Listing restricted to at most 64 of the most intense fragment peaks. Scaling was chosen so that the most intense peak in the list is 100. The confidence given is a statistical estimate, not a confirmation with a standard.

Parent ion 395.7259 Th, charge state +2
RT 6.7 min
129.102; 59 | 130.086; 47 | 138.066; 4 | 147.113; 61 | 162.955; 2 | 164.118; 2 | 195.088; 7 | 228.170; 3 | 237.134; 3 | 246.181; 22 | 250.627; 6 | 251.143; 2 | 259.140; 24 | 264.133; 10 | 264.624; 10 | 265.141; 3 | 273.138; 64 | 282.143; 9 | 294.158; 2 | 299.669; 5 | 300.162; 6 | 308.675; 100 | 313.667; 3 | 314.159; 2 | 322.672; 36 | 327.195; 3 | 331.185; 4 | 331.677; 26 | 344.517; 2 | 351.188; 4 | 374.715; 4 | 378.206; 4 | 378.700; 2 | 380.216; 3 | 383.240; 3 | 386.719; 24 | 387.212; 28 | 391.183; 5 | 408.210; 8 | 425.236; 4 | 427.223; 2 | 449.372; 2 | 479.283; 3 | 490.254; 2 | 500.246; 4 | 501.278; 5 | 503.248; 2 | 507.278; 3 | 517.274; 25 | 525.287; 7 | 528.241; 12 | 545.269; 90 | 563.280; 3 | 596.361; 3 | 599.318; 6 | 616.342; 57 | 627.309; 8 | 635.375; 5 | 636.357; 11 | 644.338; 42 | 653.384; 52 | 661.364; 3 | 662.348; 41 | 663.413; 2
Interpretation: HGRGHVK [secure]
Modifications: none
Mass error: +1.8 ppm
Intensity explained: 70%
Source protein: 40S ribosomal protein S26 (LOC113503792, A0A7E5WLS0)
Protein positions: 48-54
Species: Trichoplusia ni
Marked peaks: 129.102 [y1-H2O], 130.086 [y1-NH3], 147.113 [y1], 195.088 [b2], 228.170 [y2-H2O], 237.134 [int(HV)], 246.181 [y2], 264.133 [b5-H2O 2+], 264.624 [b5-NH3 2+], 273.138 [b5 2+], 294.158 [int(GHV)], 313.667 [b6-H2O 2+], 314.159 [b6-NH3 2+], 322.672 [b6 2+], 327.195 [y6 2+], 351.188 [b3], 380.216 [a4], 383.240 [y3], 386.719 [prec-H2O 2+], 387.212 [prec-NH3 2+], 391.183 [b4-NH3], 408.210 [b4], 517.274 [a5], 528.241 [b5-NH3], 545.269 [b5], 596.361 [y5], 616.342 [a6], 627.309 [b6-NH3], 636.357 [y6-NH3], 644.338 [b6], 653.384 [y6]

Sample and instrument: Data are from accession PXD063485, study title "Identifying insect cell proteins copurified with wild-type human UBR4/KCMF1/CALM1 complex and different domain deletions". The sample was obtained from Trichoplusia ni. The sample: strain: High Five cells; material: purified recombinant human UBR4/KCMF1/CALM1 complex with copurified insect proteins; extract: HisTrap affinity and size-exclusion purification. Enzymatic digestion was performed using trypsin. MS/MS on Orbitrap Exploris 480, fragmentation by HCD.